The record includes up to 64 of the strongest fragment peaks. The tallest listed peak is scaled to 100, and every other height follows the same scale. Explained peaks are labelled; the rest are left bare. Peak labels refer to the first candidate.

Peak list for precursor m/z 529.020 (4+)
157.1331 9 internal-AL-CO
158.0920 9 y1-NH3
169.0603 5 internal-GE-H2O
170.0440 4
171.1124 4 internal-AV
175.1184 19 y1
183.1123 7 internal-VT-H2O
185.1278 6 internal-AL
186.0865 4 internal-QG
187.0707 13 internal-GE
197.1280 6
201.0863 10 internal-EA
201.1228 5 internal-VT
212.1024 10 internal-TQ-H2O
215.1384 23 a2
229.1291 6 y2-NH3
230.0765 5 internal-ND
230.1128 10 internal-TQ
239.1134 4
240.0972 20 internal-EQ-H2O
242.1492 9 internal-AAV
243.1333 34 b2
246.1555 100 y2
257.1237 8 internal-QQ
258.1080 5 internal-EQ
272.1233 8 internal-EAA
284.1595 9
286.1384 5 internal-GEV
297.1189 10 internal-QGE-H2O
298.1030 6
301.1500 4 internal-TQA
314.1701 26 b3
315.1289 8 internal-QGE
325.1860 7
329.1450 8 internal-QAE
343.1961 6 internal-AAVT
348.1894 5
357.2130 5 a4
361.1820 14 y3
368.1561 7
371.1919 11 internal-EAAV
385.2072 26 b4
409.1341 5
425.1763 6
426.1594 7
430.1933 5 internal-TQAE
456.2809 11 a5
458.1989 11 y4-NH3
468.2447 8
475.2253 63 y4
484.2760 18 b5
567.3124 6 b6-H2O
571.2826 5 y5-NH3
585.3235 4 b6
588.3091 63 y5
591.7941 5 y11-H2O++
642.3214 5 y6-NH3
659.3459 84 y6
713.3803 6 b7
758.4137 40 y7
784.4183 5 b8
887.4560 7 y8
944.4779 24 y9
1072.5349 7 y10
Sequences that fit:
  LEAAVTQAEQQGEVALNDAR	99%
Mods: none | Molecular formula: C87H145N27O34 | Monoisotopic mass: 2112.0447 Da | Explained intensity: 92% | Bond coverage: 17 of 19 | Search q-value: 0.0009

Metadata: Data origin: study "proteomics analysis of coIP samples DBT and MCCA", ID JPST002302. Sample: Mus musculus. Sample conditions: treatment: anti-MCCA antibody pull-down. The digesting enzyme was trypsin. Acquisition: HCD on Q Exactive.